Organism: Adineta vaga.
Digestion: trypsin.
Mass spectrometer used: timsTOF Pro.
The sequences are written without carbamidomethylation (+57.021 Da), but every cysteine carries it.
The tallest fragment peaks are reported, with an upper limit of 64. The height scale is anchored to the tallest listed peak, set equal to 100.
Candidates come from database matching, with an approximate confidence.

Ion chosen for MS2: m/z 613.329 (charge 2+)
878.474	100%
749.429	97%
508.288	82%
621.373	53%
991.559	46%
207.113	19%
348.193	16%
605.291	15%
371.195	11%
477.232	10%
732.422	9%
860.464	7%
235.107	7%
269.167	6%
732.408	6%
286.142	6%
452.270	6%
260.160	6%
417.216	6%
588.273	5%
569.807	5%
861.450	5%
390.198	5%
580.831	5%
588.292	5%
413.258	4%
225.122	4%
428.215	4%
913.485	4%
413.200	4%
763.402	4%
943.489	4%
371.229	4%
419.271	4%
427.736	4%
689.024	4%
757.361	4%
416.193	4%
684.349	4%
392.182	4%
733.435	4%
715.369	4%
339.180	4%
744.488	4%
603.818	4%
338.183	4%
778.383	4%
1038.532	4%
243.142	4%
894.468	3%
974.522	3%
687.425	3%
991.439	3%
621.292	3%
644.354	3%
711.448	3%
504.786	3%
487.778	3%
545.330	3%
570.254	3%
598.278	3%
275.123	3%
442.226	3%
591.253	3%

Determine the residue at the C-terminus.
Residue: arginine (R).

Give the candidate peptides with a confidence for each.
SFLEQIGLYR
Match probability: 99%

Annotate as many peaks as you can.
878.474: y7, 749.429: y6, 508.288: y4, 621.373: y5, 991.559: y8, 207.113: a2, 348.193: b3, 605.291: b5, 371.195: LEQ internal, 477.232: b4, 860.464: y7-H2O, 235.107: b2, 732.408: y6-NH3, 588.273: b5-NH3, 861.450: y7-NH3, 428.215: EQIG internal, 338.183: y2, 974.522: y8-NH3

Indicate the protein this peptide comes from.
AAA+ ATPase domain-containing protein (EDS130_LOCUS31296, A0A815EEB3, Adineta ricciae), residues 3060 to 3069; number of other genes with the same peptide: 10.

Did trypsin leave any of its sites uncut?
Missed cleavages: none.